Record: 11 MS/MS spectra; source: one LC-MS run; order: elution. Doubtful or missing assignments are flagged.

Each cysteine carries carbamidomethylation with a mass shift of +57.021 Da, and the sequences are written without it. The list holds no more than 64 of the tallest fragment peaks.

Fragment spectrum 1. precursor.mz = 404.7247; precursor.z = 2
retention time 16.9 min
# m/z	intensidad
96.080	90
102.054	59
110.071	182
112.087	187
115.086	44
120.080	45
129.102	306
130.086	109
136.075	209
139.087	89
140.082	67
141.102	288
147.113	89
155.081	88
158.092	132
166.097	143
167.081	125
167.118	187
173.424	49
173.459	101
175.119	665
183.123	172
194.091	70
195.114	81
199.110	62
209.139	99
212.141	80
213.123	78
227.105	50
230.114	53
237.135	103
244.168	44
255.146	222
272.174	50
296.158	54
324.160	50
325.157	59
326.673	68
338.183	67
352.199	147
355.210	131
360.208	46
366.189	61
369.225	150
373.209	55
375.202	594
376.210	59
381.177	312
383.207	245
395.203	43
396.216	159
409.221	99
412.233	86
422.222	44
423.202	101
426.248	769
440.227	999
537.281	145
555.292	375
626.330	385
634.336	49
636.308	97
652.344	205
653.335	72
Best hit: [+26.0157]-RAEGPPR
Assignment confidence: 0.90
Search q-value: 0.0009 | Species: Mus musculus
Annotated peaks:
Imm-E 102.054
Imm-R-NH3 112.087
int(GP) 155.081
y1-NH3 158.092
int(PP-CO) 167.118
y1 175.119
b1 183.123
int(PP) 195.114
b2-NH3 237.135
y2-NH3 255.146
y2 272.174
y3-NH3 352.199
a3 355.210
y3 369.225
int(EGPP) 381.177
b3 383.207
parent-NH3^2+ 396.216
y4-NH3 409.221
a4 412.233
b4-H2O 422.222
b4-NH3 423.202
y4 426.248
b4 440.227
b5 537.281
y5 555.292
y6 626.330
b6 634.336

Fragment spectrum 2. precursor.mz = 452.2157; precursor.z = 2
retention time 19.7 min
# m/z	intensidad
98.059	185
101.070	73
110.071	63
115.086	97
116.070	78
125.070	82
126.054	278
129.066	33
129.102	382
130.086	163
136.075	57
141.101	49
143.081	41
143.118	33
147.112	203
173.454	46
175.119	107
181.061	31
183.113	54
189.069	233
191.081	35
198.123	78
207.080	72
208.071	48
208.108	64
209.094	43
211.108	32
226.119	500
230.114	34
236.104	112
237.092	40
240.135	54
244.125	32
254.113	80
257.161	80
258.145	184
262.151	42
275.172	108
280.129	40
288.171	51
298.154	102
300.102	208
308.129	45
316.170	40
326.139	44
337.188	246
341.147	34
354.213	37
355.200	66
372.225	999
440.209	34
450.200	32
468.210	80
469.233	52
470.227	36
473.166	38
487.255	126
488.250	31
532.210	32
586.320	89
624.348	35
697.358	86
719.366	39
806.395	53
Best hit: [+42.0106]-M[+15.9949]QVDPQK
Assignment confidence: 0.90
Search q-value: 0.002 | Species: Mus musculus
Annotated peaks:
Imm-Q 101.070
y1-H2O 129.102
y1-NH3 130.086
y1 147.112
y4^2+ 244.125
b2-CH4SO 254.113
y2-H2O 257.161
y2-NH3 258.145
y2 275.172
b2-H2O 300.102
int(DPQ) 341.147
y3-H2O 354.213
y3-NH3 355.200
y3 372.225
b4-CH4SO 468.210
y4-H2O 469.233
y4-NH3 470.227
y4 487.255
b4 532.210
y5 586.320
y6-NH3 697.358

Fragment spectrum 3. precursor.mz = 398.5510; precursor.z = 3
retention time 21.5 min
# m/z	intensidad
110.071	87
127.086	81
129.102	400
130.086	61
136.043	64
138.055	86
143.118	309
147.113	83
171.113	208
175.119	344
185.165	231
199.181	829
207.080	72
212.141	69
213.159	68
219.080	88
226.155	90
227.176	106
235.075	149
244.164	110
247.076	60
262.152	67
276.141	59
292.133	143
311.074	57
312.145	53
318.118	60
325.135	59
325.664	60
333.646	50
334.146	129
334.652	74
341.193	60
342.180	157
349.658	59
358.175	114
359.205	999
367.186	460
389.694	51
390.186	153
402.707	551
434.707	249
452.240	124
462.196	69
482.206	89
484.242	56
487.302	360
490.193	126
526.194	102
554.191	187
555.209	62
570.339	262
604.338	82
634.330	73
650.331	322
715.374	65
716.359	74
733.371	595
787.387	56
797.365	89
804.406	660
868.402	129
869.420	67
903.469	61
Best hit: LIVAM[+15.9949]M[+31.9898]KPSR
Assignment confidence: 0.90
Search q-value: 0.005 | Species: Mus musculus
Annotated peaks:
y1 175.119
a2 199.181
b2 227.176
y2 262.152
y3-H2O 341.193
y3-NH3 342.180
y3 359.205
y6-H2O^2+ 390.186
y7-CH4SO^2+ 402.707
y7^2+ 434.707
y8-CH4SO^2+ 452.240
y8^2+ 484.242
y4 487.302
y5 650.331
y6-CH4SO 733.371
y6 797.365
y7-CH4SO 804.406
y7 868.402
y8-CH4SO 903.469

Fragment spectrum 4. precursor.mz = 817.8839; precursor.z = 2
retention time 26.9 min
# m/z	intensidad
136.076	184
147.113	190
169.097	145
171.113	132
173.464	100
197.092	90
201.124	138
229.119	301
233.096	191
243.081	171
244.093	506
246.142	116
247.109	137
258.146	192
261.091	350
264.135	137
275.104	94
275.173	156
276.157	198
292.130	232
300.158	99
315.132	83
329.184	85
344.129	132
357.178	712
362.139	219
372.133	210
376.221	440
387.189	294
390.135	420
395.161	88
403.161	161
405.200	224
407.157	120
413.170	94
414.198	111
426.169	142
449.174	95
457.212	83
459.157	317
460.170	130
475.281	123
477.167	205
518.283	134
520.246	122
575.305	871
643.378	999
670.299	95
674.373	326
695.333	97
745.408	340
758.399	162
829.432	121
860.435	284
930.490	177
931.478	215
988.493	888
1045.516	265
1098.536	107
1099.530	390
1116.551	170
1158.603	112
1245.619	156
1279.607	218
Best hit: [+26.0157]-M[+15.9949]SESLDTADPAVTGAK
Assignment confidence: 0.90
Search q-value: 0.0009 | Species: Mus musculus
Annotated peaks:
y1 147.113
b2-CH4SO 197.092
y2-NH3 201.124
a2 233.096
b2-H2O 243.081
y3-NH3 258.146
b2 261.091
y3 275.173
int(AVTG) 329.184
a3 362.139
y4 376.221
b3 390.135
b4-CH4SO 413.170
a4 449.174
b4-H2O 459.157
y5 475.281
b4 477.167
y7 643.378
y8 758.399
y9 829.432
y10 930.490
y11 1045.516
y12 1158.603
y13 1245.619

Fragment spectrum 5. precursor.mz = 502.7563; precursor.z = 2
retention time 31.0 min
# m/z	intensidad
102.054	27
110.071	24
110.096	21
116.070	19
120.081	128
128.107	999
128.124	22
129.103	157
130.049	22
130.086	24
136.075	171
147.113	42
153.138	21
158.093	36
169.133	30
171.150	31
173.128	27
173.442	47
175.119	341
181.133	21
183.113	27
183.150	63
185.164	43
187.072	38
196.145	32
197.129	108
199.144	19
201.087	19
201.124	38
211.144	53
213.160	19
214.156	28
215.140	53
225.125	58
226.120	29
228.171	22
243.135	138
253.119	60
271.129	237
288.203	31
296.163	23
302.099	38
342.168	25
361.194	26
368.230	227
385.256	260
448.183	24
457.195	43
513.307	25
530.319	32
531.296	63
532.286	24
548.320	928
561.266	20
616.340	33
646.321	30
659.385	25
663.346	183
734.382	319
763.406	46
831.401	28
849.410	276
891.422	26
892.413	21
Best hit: [+42.0106]-LDADYPLR
Assignment confidence: 0.90
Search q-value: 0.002 | Species: Mus musculus
Annotated peaks:
a1 128.107
Imm-Y 136.075
y1-NH3 158.093
y1 175.119
int(PL-CO) 183.150
int(DA) 187.072
int(PL) 211.144
a2 243.135
b2-H2O 253.119
b2 271.129
y2 288.203
int(DAD) 302.099
b3 342.168
y3-NH3 368.230
y3 385.256
b4 457.195
y4-NH3 531.296
y4 548.320
y5-NH3 646.321
y5 663.346
y6 734.382
y7-H2O 831.401
y7 849.410

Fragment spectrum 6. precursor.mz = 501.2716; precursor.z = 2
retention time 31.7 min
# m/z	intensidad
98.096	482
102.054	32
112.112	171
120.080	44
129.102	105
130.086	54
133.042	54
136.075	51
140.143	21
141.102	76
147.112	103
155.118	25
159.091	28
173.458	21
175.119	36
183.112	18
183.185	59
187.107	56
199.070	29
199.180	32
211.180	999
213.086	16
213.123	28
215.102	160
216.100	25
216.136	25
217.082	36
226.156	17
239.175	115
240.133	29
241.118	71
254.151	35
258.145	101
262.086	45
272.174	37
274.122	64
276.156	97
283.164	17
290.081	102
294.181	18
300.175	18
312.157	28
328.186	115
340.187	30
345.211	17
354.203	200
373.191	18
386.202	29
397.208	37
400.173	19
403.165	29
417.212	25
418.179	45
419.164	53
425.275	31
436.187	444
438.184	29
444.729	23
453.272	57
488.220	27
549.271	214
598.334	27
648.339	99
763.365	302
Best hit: [+26.0157]-LVDVICEK
Assignment confidence: 0.90
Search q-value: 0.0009 | Species: Mus musculus
Annotated peaks:
Imm-E 102.054
a1 112.112
y1-H2O 129.102
y1-NH3 130.086
Imm-C(cam) 133.042
y1 147.112
int(VD-CO) 187.107
a2 211.180
int(VD) 215.102
b2 239.175
y2-H2O 258.145
int(CE-CO) 262.086
int(IC) 274.122
y2 276.156
int(CE) 290.081
int(DVI) 328.186
b3 354.203
int(VIC) 373.191
int(ICE) 403.165
y3-H2O 418.179
y3-NH3 419.164
a4 425.275
y3 436.187
b4 453.272
int(DVIC) 488.220
y4 549.271
y5 648.339
y6 763.365

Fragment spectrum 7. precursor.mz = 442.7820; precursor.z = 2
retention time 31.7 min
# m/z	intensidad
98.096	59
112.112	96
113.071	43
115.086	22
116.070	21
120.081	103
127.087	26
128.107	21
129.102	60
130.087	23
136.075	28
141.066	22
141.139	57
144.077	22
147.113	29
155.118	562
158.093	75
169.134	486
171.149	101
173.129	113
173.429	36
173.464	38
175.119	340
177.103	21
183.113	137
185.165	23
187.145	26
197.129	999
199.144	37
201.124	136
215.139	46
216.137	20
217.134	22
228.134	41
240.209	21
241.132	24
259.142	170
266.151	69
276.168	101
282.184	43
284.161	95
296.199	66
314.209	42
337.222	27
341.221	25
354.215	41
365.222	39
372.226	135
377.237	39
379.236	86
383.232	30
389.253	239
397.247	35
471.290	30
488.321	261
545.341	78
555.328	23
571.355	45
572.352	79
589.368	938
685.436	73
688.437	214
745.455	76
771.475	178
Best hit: [+26.0157]-LGVTVLTR
Assignment confidence: 0.85
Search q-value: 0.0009 | Species: Mus musculus
Annotated peaks:
a1 112.112
y1-NH3 158.093
a2 169.134
int(VT-CO) 173.129
y1 175.119
int(VT-H2O) 183.113
int(LT-CO) 187.145
b2 197.129
int(VT) 201.124
int(LT) 215.139
y2-NH3 259.142
y2 276.168
b3 296.199
int(TVL) 314.209
y3-NH3 372.226
b4-H2O 379.236
y3 389.253
b4 397.247
y4-NH3 471.290
y4 488.321
y5-H2O 571.355
y5 589.368
y6 688.437
y7 745.455

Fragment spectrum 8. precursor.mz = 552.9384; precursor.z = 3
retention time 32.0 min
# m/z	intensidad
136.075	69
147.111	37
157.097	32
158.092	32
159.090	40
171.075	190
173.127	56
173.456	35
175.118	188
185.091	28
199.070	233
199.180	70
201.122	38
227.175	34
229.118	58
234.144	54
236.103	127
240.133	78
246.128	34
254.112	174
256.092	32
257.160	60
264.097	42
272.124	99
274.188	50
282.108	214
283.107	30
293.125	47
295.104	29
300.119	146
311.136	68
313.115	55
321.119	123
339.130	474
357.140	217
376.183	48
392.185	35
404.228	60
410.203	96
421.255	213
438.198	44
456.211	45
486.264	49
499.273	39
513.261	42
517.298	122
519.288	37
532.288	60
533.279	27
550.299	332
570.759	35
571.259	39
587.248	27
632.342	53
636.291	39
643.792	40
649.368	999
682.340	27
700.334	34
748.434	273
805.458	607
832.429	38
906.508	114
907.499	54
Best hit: GSLLIDSSTIDPSVSK + a calcium ion in place of two protons (+37.947 Da) (site open)
Assignment confidence: 0.40
Annotated peaks:
y1 147.111
y2 234.144
b3-H2O 240.133
y7^2+ 392.185
y5 517.298
y11^2+ 587.248
y12^2+ 643.792
y13^2+ 700.334

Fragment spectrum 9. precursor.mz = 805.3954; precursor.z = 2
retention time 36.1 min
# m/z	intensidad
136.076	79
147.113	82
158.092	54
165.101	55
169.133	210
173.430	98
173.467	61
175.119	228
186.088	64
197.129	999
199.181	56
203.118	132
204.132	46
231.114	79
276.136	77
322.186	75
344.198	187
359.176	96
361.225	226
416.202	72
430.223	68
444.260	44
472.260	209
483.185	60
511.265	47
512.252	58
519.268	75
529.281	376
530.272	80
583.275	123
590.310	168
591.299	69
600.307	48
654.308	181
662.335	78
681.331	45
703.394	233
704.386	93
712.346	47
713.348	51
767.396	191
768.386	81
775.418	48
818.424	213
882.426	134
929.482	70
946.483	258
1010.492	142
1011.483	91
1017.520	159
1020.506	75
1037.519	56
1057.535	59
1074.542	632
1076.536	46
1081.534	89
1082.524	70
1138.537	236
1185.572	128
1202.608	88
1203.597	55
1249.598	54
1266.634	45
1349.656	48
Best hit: [+26.0157]-LGFQGAQDLANM[+15.9949]FR
Assignment confidence: 0.90
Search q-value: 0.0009 | Species: Mus musculus
Annotated peaks:
y1-NH3 158.092
a2 169.133
y1 175.119
int(QG) 186.088
b2 197.129
int(FQ) 276.136
y2 322.186
b3 344.198
b4 472.260
b5-H2O 511.265
b5-NH3 512.252
y4-CH4SO 519.268
b5 529.281
y4 583.275
y5-CH4SO 590.310
b6 600.307
y5 654.308
y6-CH4SO 703.394
y6 767.396
y7-CH4SO 818.424
y7 882.426
y8-CH4SO 946.483
y8 1010.492
y9-CH4SO 1017.520
y10-CH4SO 1074.542
y9 1081.534
y10 1138.537
y11-CH4SO 1202.608
y11-NH3 1249.598

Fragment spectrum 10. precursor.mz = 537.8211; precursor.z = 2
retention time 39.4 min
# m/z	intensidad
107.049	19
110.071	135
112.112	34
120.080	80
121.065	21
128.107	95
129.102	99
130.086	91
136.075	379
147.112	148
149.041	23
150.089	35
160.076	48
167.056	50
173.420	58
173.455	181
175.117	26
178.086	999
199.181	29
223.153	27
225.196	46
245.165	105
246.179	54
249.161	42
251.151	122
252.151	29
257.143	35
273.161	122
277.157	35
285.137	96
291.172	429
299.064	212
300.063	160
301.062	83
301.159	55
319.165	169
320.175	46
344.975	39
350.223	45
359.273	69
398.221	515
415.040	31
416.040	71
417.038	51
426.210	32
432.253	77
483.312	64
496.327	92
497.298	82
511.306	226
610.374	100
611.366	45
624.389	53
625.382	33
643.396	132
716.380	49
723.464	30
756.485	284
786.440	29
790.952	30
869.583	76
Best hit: [+42.0106]-YLLFHLVK
Assignment confidence: 0.85
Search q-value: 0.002 | Species: Mus musculus
Annotated peaks:
Imm-H 110.071
Imm-F 120.080
y1-H2O 129.102
y1-NH3 130.086
Imm-Y 136.075
y1 147.112
a1 178.086
y2 246.179
int(HL) 251.151
int(FH-CO) 257.143
int(FH) 285.137
a2 291.172
b2-H2O 301.159
b2 319.165
int(HLV) 350.223
int(LFH) 398.221
b3 432.253
y4 496.327
int(LLFH) 511.306
y5 643.396
b5 716.380
y6 756.485

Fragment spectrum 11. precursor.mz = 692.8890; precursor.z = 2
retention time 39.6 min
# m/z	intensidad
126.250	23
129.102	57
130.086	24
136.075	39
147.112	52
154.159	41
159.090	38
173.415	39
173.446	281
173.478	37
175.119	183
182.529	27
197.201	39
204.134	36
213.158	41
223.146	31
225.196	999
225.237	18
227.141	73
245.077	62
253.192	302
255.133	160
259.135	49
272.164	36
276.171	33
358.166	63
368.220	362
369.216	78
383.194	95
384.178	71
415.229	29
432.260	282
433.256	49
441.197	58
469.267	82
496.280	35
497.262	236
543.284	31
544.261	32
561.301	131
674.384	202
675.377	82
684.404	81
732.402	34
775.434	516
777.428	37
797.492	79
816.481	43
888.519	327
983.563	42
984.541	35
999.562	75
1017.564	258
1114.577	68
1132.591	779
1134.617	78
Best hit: [+26.0157]-LLDELTLEGVTR
Assignment confidence: 0.85
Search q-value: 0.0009 | Species: Mus musculus
Annotated peaks:
y1 175.119
a2 225.196
int(DE) 245.077
b2 253.192
y2 276.171
int(LDE) 358.166
b3 368.220
y4-NH3 415.229
y4 432.260
a4 469.267
b4 497.262
y5 561.301
y6 674.384
y7 775.434
y8 888.519
y9 1017.564
y10-H2O 1114.577
y10 1132.591

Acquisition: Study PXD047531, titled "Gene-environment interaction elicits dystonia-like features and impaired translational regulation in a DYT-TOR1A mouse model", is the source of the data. This one is from Mus musculus. Experimental condition: material: cerebral cortex; treatment: naive (no nerve injury); fraction: 5. Protease used: trypsin. Mass spectrometer Orbitrap Fusion, fragmentation HCD.